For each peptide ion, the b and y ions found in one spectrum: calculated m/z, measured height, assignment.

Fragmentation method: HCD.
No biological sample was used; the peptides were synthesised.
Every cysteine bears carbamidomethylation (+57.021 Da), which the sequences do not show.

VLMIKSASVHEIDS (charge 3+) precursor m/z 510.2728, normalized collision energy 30
(106.050,59) (y1)
(213.160,80) (b2)
(221.077,35) (y2)
(334.161,5) (y3)
(344.200,20) (b3)
(457.284,7) (b4)
(463.203,6) (y4)
(533.807,22) (b10 2+)
(536.767,45) (y10 2+)
(593.309,20) (y11 2+)
(598.329,42) (b11 2+)
(600.262,22) (y5)
(654.871,9) (b12 2+)
(658.829,100) (y12 2+)
(699.331,3) (y6)
(712.384,47) (b13 2+)
(715.371,54) (y13 2+)
(786.363,10) (y7)
(830.480,5) (b8)
(857.400,11) (y8)
(929.549,6) (b9)
(944.432,33) (y9)
(1072.527,23) (y10)
(1185.611,3) (y11)

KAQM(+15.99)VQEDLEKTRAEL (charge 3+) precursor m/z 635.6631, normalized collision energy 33
(132.102,16) (y1)
(200.139,19) (b2)
(238.120,6) (b4 2+)
(261.145,2) (y2)
(287.655,5) (b5 2+)
(328.198,19) (b3)
(351.684,8) (b6 2+)
(359.216,32) (y6 2+)
(416.205,6) (b7 2+)
(423.738,23) (y7 2+)
(473.719,8) (b8 2+)
(475.233,19) (b4)
(480.280,40) (y8 2+)
(488.283,19) (y4)
(537.793,24) (y9 2+)
(574.302,37) (b5)
(589.330,100) (y5)
(602.314,13) (y10 2+)
(658.829,3) (b11 2+)
(666.344,18) (y11 2+)
(702.360,19) (b6)
(715.878,16) (y12 2+)
(717.425,97) (y6)
(787.404,2) (b13 2+)
(789.396,13) (y13 2+)
(822.922,3) (b14 2+)
(831.403,8) (b7)
(846.468,84) (y7)
(853.425,8) (y14 2+)
(887.444,5) (b15 2+)
(888.943,19) (y15 2+)
(946.430,42) (b8)
(959.552,23) (y8)
(1059.514,6) (b9)
(1074.579,21) (y9)
(1188.557,5) (b10)
(1203.622,18) (y10)
(1331.680,6) (y11)
(1430.749,2) (y12)

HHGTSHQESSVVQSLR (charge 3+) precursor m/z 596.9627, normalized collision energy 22
(275.125,67) (b2)
(393.176,67) (b7 2+)
(457.697,67) (b8 2+)
(602.362,67) (y5)
(757.882,100) (y14 2+)
(875.495,33) (y8)
(1004.537,33) (y9)

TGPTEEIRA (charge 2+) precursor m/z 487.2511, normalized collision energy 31
(159.076,11) (b2)
(246.156,6) (y2)
(256.129,5) (b3)
(357.177,2) (b4)
(359.240,18) (y3)
(359.690,1) (y6 2+)
(408.217,100) (y7 2+)
(436.727,7) (y8 2+)
(442.727,1) (b8 2+)
(488.283,23) (y4)
(617.325,52) (y5)
(718.373,77) (y6)
(728.346,18) (b7)
(815.426,31) (y7)
(872.447,13) (y8)

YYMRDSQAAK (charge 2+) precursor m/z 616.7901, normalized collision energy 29
(147.113,82) (y1)
(218.150,64) (y2)
(289.187,27) (y3)
(327.134,18) (b2)
(453.727,18) (y8 2+)
(472.700,18) (b7 2+)
(504.278,27) (y5)
(508.219,18) (b8 2+)
(535.258,9) (y9 2+)
(729.302,27) (b5)
(906.446,27) (y8)
(944.393,45) (b7)
(1015.430,73) (b8)
(1086.467,100) (b9)

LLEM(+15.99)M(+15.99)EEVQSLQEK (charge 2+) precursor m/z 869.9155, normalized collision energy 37
(147.113,27) (y1)
(227.175,77) (b2)
(276.155,42) (y2)
(356.218,29) (b3)
(404.214,48) (y3)
(503.253,12) (b4)
(517.298,45) (y4)
(604.330,100) (y5)
(618.792,3) (y10 2+)
(650.289,7) (b5)
(692.310,2) (y11 2+)
(732.389,56) (y6)
(779.331,6) (b6)
(831.457,54) (y7)
(908.374,8) (b7)
(960.500,39) (y8)
(1007.442,2) (b8)
(1089.542,32) (y9)
(1236.578,13) (y10)
(1383.613,3) (y11)

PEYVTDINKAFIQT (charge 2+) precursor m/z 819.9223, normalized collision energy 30
(120.066,3) (y1)
(227.103,100) (b2)
(248.124,25) (y2)
(361.208,5) (y3)
(390.166,82) (b3)
(489.234,22) (b4)
(566.288,7) (b10 2+)
(590.282,6) (b5)
(639.822,4) (b11 2+)
(696.364,1) (b12 2+)
(705.309,15) (b6)
(707.409,4) (y6)
(760.393,2) (b13 2+)
(818.393,7) (b7)
(821.452,6) (y7)
(932.436,4) (b8)
(934.536,3) (y8)
(1049.563,4) (y9)
(1060.531,2) (b9)
(1131.568,6) (b10)
(1150.610,11) (y10)
(1249.679,5) (y11)
(1278.636,9) (b11)
(1391.721,6) (b12)
(1412.742,4) (y12)

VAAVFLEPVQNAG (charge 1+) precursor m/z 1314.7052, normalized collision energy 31
(147.076,2) (y2)
(171.113,4) (b2)
(242.150,25) (b3)
(261.119,2) (y3)
(341.218,13) (b4)
(488.287,14) (b5)
(585.299,100) (y6)
(601.371,14) (b6)
(714.342,7) (y7)
(730.413,16) (b7)
(827.466,6) (b8)
(926.535,3) (b9)
(1054.593,5) (b10)

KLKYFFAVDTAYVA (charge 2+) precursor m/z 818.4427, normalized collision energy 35
(189.123,100) (y2)
(242.186,21) (b2)
(352.187,10) (y3)
(370.281,21) (b3)
(449.763,12) (b7 2+)
(499.297,13) (b8 2+)
(533.345,19) (b4)
(556.811,31) (b9 2+)
(607.334,27) (b10 2+)
(642.853,20) (b11 2+)
(680.413,27) (b5)
(724.385,5) (b12 2+)
(827.481,28) (b6)
(898.519,44) (b7)
(997.587,29) (b8)
(1112.614,15) (b9)
(1213.662,7) (b10)
(1284.699,36) (b11)
(1447.762,8) (b12)

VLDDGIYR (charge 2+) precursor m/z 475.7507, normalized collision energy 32
(175.119,7) (y1)
(213.160,11) (b2)
(328.187,2) (b3)
(338.182,4) (y2)
(451.266,1) (y3)
(508.288,38) (y4)
(623.315,29) (y5)
(738.342,100) (y6)
(851.426,33) (y7)

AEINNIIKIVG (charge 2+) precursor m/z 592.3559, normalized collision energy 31
(201.087,49) (b2)
(288.192,21) (y3)
(529.371,44) (y5)
(542.257,48) (b5)
(642.455,100) (y6)
(655.341,28) (b6)
(896.520,77) (b8)
(983.625,9) (y9)

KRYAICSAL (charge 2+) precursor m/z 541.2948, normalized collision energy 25
(132.102,10) (y1)
(203.139,10) (y2)
(285.203,3) (b2)
(290.171,5) (y3)
(396.713,10) (b6 2+)
(440.229,21) (b7 2+)
(450.202,11) (y4)
(475.747,100) (b8 2+)
(519.304,5) (b4)
(563.286,2) (y5)
(632.388,24) (b5)
(792.419,8) (b6)
(879.451,13) (b7)
(950.488,14) (b8)
(953.487,3) (y8)

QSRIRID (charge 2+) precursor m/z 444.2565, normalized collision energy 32
(134.045,14) (y1)
(216.098,5) (b2)
(247.129,11) (y2)
(321.196,100) (b5 2+)
(336.711,5) (y5 2+)
(372.199,5) (b3)
(377.738,34) (b6 2+)
(380.227,9) (y6 2+)
(403.230,31) (y3)
(485.283,6) (b4)
(516.314,30) (y4)

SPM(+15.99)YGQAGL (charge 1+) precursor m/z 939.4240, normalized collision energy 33
(132.102,8) (y1)
(185.092,33) (b2)
(189.123,16) (y2)
(260.160,19) (y3)
(332.127,100) (b3)
(388.219,15) (y4)
(445.241,12) (y5)
(495.191,76) (b4)
(552.212,61) (b5)
(608.304,26) (y6)
(680.271,67) (b6)
(751.308,36) (b7)
(755.339,5) (y7)
(808.329,10) (b8)
(852.392,14) (y8)